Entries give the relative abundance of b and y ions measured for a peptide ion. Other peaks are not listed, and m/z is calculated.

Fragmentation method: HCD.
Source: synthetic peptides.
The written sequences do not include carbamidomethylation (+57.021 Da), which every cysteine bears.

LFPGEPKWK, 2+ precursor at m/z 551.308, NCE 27
147.113  1% <y_1>
261.160  10% <b_2>
421.232  100% <y_7(2+)>
494.766  5% <y_8(2+)>
558.340  5% <y_4>
744.404  4% <y_6>
841.457  34% <y_7>

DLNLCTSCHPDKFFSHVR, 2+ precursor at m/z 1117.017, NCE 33
175.119  33% <y_1>
229.118  18% <b_2>
274.187  9% <y_2>
343.161  51% <b_3>
411.246  11% <y_3>
456.245  20% <b_4>
498.278  18% <y_4>
566.799  4% <y_9(2+)>
616.276  8% <b_5>
635.328  6% <y_10(2+)>
645.347  17% <y_5>
715.343  6% <y_11(2+)>
758.859  9% <y_12(2+)>
792.415  19% <y_6>
809.383  14% <y_13(2+)>
889.398  26% <y_14(2+)>
920.510  57% <y_7>
945.941  22% <y_15(2+)>
1002.962  15% <y_16(2+)>
1059.504  15% <y_17(2+)>
1101.445  12% <b_9>
1132.590  100% <y_9>
1269.649  18% <y_10>
1313.525  6% <b_11>
1429.679  5% <y_11>

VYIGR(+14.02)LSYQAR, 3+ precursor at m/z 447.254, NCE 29
175.119  3% <y_1>
263.139  5% <b_2>
374.215  1% <y_3>
482.770  21% <y_8(2+)>
537.278  2% <y_4>
539.312  100% <y_9(2+)>
620.844  67% <y_10(2+)>
624.310  2% <y_5>
737.394  3% <y_6>

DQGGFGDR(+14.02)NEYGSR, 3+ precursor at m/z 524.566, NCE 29
175.119  1% <y_1>
244.093  10% <b_2>
301.114  1% <b_3>
319.172  2% <y_3>
448.223  5% <y_7(2+)>
482.236  4% <y_4>
505.736  2% <y_8(2+)>
534.247  18% <y_9(2+)>
607.781  10% <y_10(2+)>
636.292  15% <y_11(2+)>
664.803  100% <y_12(2+)>
725.321  1% <y_6>
847.369  1% <b_8>

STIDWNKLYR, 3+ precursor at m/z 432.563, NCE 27
175.119  18% <y_1>
189.087  24% <b_2>
338.182  13% <y_2>
440.245  34% <y_6(2+)>
451.266  19% <y_3>
497.759  83% <y_7(2+)>
554.301  100% <y_8(2+)>
579.361  13% <y_4>
604.825  21% <y_9(2+)>
693.404  24% <y_5>
879.484  16% <y_6>
994.510  16% <y_7>

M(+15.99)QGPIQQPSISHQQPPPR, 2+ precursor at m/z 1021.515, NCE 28
333.123  6% <b_3>
466.277  89% <y_4>
543.260  6% <b_5>
594.336  17% <y_5>
671.318  6% <b_6>
799.377  33% <b_7>
855.458  17% <y_15(2+)>
859.453  6% <y_7>
883.968  44% <y_16(2+)>
946.485  33% <y_8>
1096.546  6% <b_10>
1243.654  100% <y_11>
1371.713  22% <y_12>
1499.771  17% <y_13>
1576.754  17% <b_14>

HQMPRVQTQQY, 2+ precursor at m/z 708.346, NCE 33
182.081  17% <y_1>
266.125  65% <b_2>
310.140  9% <y_2>
397.165  15% <b_3>
553.780  30% <b_9(2+)>
617.809  16% <b_10(2+)>
1019.527  61% <y_8>
1106.552  35% <b_9>
1150.567  100% <y_9>
1278.626  46% <y_10>

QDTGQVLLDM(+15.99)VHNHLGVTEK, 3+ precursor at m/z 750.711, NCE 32
147.113  36% <y_1>
244.093  38% <b_2>
276.155  19% <y_2>
345.140  17% <b_3>
377.203  54% <y_3>
402.162  41% <b_4>
476.271  10% <y_4>
517.773  17% <y_9(2+)>
533.293  38% <y_5>
640.824  22% <y_11(2+)>
646.377  25% <y_6>
698.338  43% <y_12(2+)>
742.373  10% <b_7>
754.880  67% <y_13(2+)>
783.436  25% <y_7>
811.422  100% <y_14(2+)>
860.956  58% <y_15(2+)>
897.479  29% <y_8>
924.985  9% <y_16(2+)>
953.496  17% <y_17(2+)>
970.484  7% <b_9>
1004.020  26% <y_18(2+)>
1034.538  39% <y_9>
1061.533  12% <y_19(2+)>
1133.606  13% <y_10>
1216.588  14% <b_11>
1395.669  7% <y_12>

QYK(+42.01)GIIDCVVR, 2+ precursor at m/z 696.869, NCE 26
175.119  9% <y_1>
274.187  4% <y_2>
292.129  12% <b_2>
462.235  19% <b_3>
533.286  19% <y_4>
551.308  23% <y_9(2+)>
632.340  3% <b_5>
632.840  8% <y_10(2+)>
648.313  42% <y_5>
761.397  80% <y_6>
874.482  22% <y_7>
931.503  100% <y_8>
1101.609  41% <y_9>